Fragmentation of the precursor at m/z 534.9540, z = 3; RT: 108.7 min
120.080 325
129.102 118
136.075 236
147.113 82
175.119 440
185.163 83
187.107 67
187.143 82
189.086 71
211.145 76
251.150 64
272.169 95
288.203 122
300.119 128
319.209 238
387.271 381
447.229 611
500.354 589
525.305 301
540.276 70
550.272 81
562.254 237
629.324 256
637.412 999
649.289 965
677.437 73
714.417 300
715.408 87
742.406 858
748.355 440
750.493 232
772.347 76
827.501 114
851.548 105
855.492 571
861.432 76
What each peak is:
175.119 → y1
447.229 → y4
562.254 → y5
649.289 → y6
748.355 → y7
861.432 → y8
629.324 → b5
742.406 → b6
855.492 → b7
714.417 → a6
827.501 → a7
187.107 → internal VS
Candidate peptides:
#1 IC[Methylthio]RPLIIVSDGQSR (confidence 0.99)
Modified residues: methylthio (MMTS) blocking on C2
Chemical formula: C67H119N21O20S2
Calculated monoisotopic mass: 1601.8382 Da
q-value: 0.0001
Measured neutral mass: 1601.840 Da

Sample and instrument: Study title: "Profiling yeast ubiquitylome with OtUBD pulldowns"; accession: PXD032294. Material from Saccharomyces cerevisiae was analysed. Sample details: material: whole cell lysate, affinity pulldown eluate; medium: YPD; time: mid-exponential phase. The protease used was trypsin. Data were collected on Q Exactive.